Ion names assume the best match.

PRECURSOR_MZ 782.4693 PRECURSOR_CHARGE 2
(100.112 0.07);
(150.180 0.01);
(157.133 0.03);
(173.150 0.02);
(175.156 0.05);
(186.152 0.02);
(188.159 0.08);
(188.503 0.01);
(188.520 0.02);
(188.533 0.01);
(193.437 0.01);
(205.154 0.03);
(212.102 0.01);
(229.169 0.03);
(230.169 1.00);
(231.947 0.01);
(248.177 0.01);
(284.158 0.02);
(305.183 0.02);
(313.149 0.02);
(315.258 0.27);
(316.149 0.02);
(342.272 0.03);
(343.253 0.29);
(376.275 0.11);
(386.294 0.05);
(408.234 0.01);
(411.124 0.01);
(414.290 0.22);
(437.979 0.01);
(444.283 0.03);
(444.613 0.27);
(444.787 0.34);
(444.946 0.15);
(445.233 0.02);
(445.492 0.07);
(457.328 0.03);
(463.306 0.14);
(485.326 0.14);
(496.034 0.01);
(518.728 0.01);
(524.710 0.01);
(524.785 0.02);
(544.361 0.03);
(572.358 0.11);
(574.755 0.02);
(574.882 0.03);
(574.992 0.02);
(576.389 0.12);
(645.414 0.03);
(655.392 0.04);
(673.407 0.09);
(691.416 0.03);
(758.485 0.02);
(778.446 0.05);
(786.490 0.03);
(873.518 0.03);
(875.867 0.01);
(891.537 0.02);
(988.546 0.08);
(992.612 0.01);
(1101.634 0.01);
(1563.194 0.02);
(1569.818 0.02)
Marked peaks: {"376.275": "y1 +K(tmt)", "463.306": "y2 +S", "576.389": "y3 +I", "691.416": "y4 +D", "778.446": "y5 +S", "891.537": "y6 +L", "343.253": "b1 +(tmt)-I", "414.290": "b2 +A", "485.326": "b3 +A", "572.358": "b4 +S", "673.407": "b5 +T", "786.490": "b6 +L", "873.518": "b7 +S", "988.546": "b8 +D", "1101.634": "b9 +I", "655.392": "b5-H2O", "315.258": "a1", "386.294": "a2", "457.328": "a3", "544.361": "a4", "645.414": "a5", "758.485": "a6", "316.149": "int(LSD)", "230.169": "tag ion"}
Peptide: (tmt)-IAASTLSDISK(tmt) (near certain)
Modifications: a TMT 6/10/11-plex tag on the N-terminus and a TMT 6/10/11-plex tag on K11
Mass error: -2.9 ppm
Bonds covered: 10 of 10
Protein match: Sperm-associated antigen 6 (SPAG6, A0A671WBP1)
Protein positions: 186-196
Protein's organism: Sparus aurata

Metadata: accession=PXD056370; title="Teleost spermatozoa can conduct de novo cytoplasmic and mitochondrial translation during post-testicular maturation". The sample material stems from Sparus aurata. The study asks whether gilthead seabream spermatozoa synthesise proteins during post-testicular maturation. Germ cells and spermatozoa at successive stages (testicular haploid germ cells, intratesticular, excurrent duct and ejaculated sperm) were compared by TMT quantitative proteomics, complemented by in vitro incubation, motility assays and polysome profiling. The protease here was trypsin. The experiment used HCD for fragmentation.